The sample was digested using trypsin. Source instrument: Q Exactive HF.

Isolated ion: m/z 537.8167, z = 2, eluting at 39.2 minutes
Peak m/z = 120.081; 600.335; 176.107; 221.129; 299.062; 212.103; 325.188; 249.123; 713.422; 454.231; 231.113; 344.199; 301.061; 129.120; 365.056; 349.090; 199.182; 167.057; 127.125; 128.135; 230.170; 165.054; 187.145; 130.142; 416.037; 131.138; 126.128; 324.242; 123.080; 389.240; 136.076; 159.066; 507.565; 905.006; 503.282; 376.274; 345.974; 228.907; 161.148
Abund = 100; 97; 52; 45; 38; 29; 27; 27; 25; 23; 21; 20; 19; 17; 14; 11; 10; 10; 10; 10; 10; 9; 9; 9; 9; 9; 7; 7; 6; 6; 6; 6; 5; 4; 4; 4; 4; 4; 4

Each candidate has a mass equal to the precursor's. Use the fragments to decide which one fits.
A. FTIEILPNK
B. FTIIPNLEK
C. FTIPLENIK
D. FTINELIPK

B

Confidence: very strong
Peaks accounted for: 389.240 = y3, 503.282 = y4, 600.335 = y5, 713.422 = y6, 249.123 = b2, 231.113 = b2-18, 344.199 = b3-18, 221.129 = a2, 212.103 = int. PN, 325.188 = int. IPN, 454.231 = int. PNLE, 120.081 = Imm-F